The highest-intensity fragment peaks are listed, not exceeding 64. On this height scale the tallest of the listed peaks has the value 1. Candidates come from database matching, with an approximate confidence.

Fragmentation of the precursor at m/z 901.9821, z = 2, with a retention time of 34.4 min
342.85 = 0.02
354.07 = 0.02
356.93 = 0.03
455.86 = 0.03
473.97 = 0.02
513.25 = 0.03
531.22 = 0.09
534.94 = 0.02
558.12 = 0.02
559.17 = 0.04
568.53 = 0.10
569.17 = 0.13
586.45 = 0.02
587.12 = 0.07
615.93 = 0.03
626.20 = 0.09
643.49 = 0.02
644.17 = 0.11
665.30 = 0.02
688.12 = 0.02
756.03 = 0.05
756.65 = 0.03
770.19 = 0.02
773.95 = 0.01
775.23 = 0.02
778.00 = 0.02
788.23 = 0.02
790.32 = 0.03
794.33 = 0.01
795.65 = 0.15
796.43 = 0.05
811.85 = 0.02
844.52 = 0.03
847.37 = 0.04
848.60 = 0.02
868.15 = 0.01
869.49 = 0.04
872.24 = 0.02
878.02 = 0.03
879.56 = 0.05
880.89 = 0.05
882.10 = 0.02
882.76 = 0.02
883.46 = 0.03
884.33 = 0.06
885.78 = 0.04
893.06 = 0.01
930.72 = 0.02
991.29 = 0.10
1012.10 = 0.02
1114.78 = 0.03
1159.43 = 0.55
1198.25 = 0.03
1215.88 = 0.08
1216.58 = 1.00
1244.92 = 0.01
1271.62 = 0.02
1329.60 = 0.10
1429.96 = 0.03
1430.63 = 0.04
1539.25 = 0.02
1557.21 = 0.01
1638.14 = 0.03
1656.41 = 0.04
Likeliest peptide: IVC[+57.0215]TIGPASESVETLVK (prob. 99%)
PTMs: carbamidomethylation on C3
Formula: C78H135N19O27S
Matched intensity: 61%
Bond coverage: 7 of 16
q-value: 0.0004
Measured neutral mass: 1801.950 Da
Order taken from the database: I1-V2, P7-A8, S9-E10, S11-K17
Fragment annotation:
mz,ion
473.97,b4
559.17,a5
569.17,b5-H2O
587.12,b5
626.20,b6-H2O
644.17,b6
775.23,y7
795.65,y15²⁺
991.29,y9
1159.43,y11
1216.58,y12
1329.60,y13
1430.63,y14

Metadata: The material is from Trichococcus patagoniensis. Conditions of this sample: strain: DSM 18806T; material: cells; treatment: growth at 30 °C; extract: French press lysate, in-gel tryptic digest; fraction: gel slice a. Enzyme used for proteolysis: trypsin. Instrument used: LTQ Orbitrap. Fragmentation used: CID. Low-resolution MS/MS; allow 0.5 m/z on fragment masses.